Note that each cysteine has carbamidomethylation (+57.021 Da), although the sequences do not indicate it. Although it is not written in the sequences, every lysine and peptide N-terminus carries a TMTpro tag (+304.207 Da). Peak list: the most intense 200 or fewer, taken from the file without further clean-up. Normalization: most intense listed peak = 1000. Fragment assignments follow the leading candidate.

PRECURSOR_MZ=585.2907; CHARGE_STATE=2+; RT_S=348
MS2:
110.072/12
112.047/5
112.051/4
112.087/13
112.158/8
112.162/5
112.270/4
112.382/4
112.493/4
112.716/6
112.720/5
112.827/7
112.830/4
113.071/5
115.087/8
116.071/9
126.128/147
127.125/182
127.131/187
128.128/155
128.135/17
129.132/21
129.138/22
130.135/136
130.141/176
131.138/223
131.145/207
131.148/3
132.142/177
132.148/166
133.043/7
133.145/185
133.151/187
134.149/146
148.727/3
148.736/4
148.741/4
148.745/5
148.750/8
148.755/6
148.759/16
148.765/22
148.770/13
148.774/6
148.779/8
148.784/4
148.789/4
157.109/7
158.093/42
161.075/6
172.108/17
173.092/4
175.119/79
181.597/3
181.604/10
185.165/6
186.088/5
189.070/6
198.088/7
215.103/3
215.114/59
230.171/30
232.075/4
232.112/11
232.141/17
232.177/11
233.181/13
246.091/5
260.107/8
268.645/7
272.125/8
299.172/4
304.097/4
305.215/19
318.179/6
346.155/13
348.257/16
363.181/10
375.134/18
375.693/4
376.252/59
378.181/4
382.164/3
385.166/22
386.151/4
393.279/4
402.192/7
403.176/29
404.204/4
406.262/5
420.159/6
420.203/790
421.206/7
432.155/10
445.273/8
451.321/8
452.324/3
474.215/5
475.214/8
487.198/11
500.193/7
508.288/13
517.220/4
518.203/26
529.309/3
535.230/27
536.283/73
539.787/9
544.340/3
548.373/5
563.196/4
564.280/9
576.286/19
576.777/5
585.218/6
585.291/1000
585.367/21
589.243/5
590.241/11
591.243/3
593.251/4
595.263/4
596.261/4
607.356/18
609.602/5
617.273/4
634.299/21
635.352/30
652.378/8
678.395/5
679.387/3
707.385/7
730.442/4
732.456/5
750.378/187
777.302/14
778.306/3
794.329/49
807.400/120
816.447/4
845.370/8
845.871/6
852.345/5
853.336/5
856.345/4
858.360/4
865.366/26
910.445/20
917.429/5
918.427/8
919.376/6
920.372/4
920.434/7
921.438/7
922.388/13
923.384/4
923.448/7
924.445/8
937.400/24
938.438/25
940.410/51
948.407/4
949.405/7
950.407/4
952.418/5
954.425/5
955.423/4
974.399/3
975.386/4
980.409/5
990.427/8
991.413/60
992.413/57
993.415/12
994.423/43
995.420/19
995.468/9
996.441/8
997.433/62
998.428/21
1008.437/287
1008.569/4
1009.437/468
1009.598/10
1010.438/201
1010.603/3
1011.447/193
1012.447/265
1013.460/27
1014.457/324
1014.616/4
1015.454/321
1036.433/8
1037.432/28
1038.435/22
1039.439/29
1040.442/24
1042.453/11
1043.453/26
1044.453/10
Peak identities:
- 175.119: y1 +R
- 232.141: y2 +G
- 363.181: y3 +M
- 420.203: y4 +G
- 535.230: y5 +D
- 634.299: y6 +V
- 794.329: y7 +C
- 376.252: b1 +A
- 536.283: b2 +C
- 635.352: b3 +V
- 750.378: b4 +D
- 807.400: b5 +G
- 938.438: b6 +M
- 995.468: b7 +G
- 157.109: y1-H2O
- 158.093: y1-NH3
- 215.114: y2-NH3
- 346.155: y3-NH3
- 402.192: y4-H2O
- 403.176: y4-NH3
- 517.220: y5-H2O
- 518.203: y5-NH3
- 617.273: y6-NH3
- 777.302: y7-NH3
- 920.434: b6-H2O
- 348.257: a1
- 508.288: a2
- 607.356: a3
- 910.445: a6
- 576.286: prec-H2O²⁺
- 576.777: prec-NH3²⁺
- 585.291: prec²⁺
- 161.075: int(GM-CO)
- 189.070: int(GM)
- 215.103: int(VD)
- 232.112: int(CV-CO)
- 246.091: int(GMG)
- 260.107: int(CV)
- 272.125: int(VDG)
- 304.097: int(DGM)
- 375.134: int(CVD)
- 432.155: int(CVDG)
- 112.087: imm R-NH3
- 133.043: imm C(cam)
- 305.215: whole tag
- 126.128: tag reporter
- 127.125: tag reporter
- 127.131: tag reporter
- 128.128: tag reporter
- 128.135: tag reporter
- 129.132: tag reporter
- 129.138: tag reporter
- 130.135: tag reporter
- 130.141: tag reporter
- 131.138: tag reporter
- 131.145: tag reporter
- 131.148: tag reporter
- 132.142: tag reporter
- 132.148: tag reporter
- 133.145: tag reporter
- 133.151: tag reporter
- 134.149: tag reporter
- 421.206: y4+i
- 778.306: y7-NH3+i
- 921.438: b6-H2O+i
Ranked matches:
1. ACVDGMGR (prob. 0.99)
Mods: only the fixed ones; Elemental formula: C40[13C]7H81N13[15N]2O15S2; Matched intensity: 61%; Order taken from the database: none

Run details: The origin of the sample is Mus musculus. Conditions of this sample: multiplex: pooled TMTpro-16plex channels of mixed experimental conditions. Proteins were digested with trypsin. Precursors were fragmented using HCD; instrument: Orbitrap Eclipse.